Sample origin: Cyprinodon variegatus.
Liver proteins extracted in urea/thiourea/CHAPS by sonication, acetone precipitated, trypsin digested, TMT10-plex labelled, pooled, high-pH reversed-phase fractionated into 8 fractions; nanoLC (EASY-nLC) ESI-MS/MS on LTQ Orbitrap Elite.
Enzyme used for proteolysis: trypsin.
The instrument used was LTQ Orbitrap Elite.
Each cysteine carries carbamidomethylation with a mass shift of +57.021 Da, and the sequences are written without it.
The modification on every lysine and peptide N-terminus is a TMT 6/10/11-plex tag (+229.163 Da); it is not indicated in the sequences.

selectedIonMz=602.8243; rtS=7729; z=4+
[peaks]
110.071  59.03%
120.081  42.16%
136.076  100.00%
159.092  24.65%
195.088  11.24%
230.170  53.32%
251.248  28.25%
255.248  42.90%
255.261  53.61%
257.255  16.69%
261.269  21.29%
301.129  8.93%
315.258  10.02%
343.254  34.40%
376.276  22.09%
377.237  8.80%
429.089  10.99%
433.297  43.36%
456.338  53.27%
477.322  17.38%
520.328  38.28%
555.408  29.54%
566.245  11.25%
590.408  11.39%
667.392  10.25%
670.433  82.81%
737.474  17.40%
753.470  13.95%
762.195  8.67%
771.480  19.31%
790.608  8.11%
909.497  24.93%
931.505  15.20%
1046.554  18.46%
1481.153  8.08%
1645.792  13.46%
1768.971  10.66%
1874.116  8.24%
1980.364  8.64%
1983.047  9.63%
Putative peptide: IIVDTYGGWGAHGGGAFSGK (prob. 99%)
PTMs: only the fixed ones
Chemical formula: C105[13C]8H168N26[15N]2O30
Theoretical neutral mass: 2407.2690 Da
Explained intensity: 68%
Cleavages seen: 11 of 19
Order taken from the database: Y6-A11, G13-A16
Peak labels: 376.276 -> y1, 433.297 -> y2, 520.328 -> y3, 667.392 -> y4, 909.497 -> y8, 1046.554 -> y9, 343.254 -> b1, 456.338 -> b2, 555.408 -> b3, 670.433 -> b4, 771.480 -> b5, 753.470 -> b5-H2O, 315.258 -> a1, 195.088 -> internal-HG, 301.129 -> internal-GGW, 110.071 -> imm(H), 120.081 -> imm(F), 136.076 -> imm(Y), 159.092 -> imm(W), 230.170 -> tag ion